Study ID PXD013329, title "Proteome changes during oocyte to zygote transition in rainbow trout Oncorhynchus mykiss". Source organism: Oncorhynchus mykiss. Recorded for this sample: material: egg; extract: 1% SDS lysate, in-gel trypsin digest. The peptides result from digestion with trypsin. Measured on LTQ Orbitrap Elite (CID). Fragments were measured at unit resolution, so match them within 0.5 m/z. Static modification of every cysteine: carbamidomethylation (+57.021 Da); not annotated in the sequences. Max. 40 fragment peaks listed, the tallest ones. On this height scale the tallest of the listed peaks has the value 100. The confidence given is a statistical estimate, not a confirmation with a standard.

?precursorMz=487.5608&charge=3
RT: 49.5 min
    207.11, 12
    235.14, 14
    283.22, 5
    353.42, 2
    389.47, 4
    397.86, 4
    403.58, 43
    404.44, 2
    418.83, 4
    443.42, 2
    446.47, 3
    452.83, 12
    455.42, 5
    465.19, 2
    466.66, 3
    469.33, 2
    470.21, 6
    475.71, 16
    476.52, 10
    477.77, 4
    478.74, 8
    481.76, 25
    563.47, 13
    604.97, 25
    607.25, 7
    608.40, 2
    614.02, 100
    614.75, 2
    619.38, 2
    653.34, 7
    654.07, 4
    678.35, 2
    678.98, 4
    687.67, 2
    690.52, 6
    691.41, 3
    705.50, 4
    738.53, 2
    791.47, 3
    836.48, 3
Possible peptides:
#1 SFTYSHMMSLTR (confidence 99%)
Error: +1.2 ppm
Stretches of unproven order: Y4-H6, M7-S9, L10-R12
Ions assigned: 207.11 (a2); 235.14 (b2); 389.47 (y3); 452.83 (y11-H2O³⁺); 563.47 (y9²⁺); 604.97 (y10-H2O²⁺); 614.02 (y10²⁺); 687.67 (y11²⁺); 738.53 (y6); 836.48 (b7-H2O)